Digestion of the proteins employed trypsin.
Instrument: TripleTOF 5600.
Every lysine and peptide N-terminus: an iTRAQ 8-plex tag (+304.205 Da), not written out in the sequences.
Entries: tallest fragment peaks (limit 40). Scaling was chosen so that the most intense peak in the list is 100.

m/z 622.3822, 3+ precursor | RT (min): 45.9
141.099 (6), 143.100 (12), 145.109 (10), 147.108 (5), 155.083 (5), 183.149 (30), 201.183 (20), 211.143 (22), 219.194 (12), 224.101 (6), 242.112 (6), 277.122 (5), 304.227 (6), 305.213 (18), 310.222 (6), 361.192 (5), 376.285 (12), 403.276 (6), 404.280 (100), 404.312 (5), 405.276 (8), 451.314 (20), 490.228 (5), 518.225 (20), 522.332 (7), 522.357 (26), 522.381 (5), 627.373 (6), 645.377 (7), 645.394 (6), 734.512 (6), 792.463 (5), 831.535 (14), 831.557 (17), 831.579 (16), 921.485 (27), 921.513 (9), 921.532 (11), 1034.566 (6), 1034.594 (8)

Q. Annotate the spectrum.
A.
| m/z | ion |
|---|---|
| 451.314 | y1+ |
| 522.357 | y2+ |
| 734.512 | y4+ |
| 831.557 | y5+ |
| 404.280 | b1+ |
| 645.394 | b4+ |
| 792.463 | b5+ |
| 921.485 | b6+ |
| 1034.594 | b7+ |
| 627.373 | b4-H2O+ |
| 376.285 | a1+ |
| 155.083 | internal-PG |
| 183.149 | internal-IP-CO |
| 211.143 | internal-IP |
| 224.101 | internal-PGS-H2O |
| 242.112 | internal-PGS |
| 277.122 | internal-FE |
| 518.225 | internal-PGSFE |
| 305.213 | cleaved tag |
| 405.276 | b1+ iso1 |

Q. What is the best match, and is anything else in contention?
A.
1. VPGSFEIPLVAK (99%)

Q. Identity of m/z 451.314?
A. The peak at m/z 451.314 is the ion y1+, which here means the last residue (K), charge 1+.

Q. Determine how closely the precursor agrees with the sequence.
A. The calculated m/z comes out at 622.3834, for an error of -1.9 ppm.

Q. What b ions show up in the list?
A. b1, b4, b5, b6 and b7.